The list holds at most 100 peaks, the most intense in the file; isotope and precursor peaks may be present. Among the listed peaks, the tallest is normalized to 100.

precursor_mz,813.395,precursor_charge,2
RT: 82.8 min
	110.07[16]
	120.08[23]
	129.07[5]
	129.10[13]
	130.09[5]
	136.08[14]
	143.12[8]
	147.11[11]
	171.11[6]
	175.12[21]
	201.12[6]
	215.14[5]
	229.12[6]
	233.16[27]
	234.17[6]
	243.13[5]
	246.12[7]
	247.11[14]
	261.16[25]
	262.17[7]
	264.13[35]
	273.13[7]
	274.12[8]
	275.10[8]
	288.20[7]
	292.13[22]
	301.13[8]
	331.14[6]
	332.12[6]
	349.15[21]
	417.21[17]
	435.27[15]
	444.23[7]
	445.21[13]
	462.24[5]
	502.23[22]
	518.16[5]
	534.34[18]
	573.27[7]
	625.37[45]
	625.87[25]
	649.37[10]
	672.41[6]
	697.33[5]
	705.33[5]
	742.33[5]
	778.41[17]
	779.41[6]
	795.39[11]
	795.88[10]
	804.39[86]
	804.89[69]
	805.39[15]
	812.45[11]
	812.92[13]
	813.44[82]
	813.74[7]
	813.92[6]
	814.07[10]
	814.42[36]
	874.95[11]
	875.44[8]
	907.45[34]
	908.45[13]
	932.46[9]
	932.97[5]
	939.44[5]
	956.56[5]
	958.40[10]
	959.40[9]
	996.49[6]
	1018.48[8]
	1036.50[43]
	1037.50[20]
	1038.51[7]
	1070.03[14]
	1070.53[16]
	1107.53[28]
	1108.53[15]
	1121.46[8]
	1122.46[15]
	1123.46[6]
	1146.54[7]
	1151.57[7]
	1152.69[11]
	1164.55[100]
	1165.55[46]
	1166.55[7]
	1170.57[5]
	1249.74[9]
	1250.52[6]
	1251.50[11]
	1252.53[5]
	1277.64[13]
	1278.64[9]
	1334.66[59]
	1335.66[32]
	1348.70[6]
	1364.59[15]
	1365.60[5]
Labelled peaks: y1 (175.12), y2 (288.20), y3 (435.27), y4 (534.34), y5 (649.37), y6 (778.41), y7 (907.45), y8 (1036.50), y9 (1107.53), y10 (1164.55), y11 (1277.64), y12 (1334.66), b2 (292.13), b3 (349.15), b4 (462.24), y8-H2O (1018.48), y10-H2O (1146.54), b2-H2O (274.12), b2-NH3 (275.10), b3-H2O (331.14), b3-NH3 (332.12), b4-H2O (444.23), b4-NH3 (445.21), b5-NH3 (502.23), b6-NH3 (573.27), a2 (264.13), precursor-H2O(2+) (804.39), internal-GA (129.07), internal-GL-CO (143.12), internal-GL (171.11), internal-FI-CO (233.16), internal-FI (261.16), imm F (120.08), imm Y (136.08), internal-FI-CO isotope (234.17), internal-FI isotope (262.17), y6 isotope (779.41), precursor-H2O(2+) isotope (804.89), precursor-H2O(2+) 2nd isotope (805.39), y7 isotope (908.45), y8 isotope (1037.50), y9 isotope (1108.53), y10 isotope (1165.55), y10 2nd isotope (1166.55), y11 isotope (1278.64), y12 isotope (1335.66)
Leading candidate: QYGLGAEEEDVFIR, very strong
Modified residues: none; Calculated monoisotopic mass: 1624.7733 Da; Matched intensity: 61%; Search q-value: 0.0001; Protein match: Peroxisomal biogenesis factor 11 gamma (Pex11g, D4AEJ6); Taxon: Rattus norvegicus; Precursor neutral mass: 1624.775 Da

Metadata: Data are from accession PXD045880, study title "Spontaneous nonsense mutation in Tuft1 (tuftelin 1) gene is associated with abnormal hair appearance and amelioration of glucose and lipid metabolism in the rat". The sample comes from Rattus norvegicus. The study asks how a spontaneous nonsense mutation in the Tuft1 gene, found in the BXH6 recombinant inbred rat strain, affects glucose and lipid metabolism. Liver proteomes of four wild-type and four Tuft1 mutant BXH6 rats were compared by label-free DDA proteomics. Sample details: strain: BXH6 recombinant inbred; material: liver; genotype: wild type. Proteins were cut into peptides with trypsin. Tandem mass spectra were obtained on Orbitrap Exploris 480 by means of HCD fragmentation.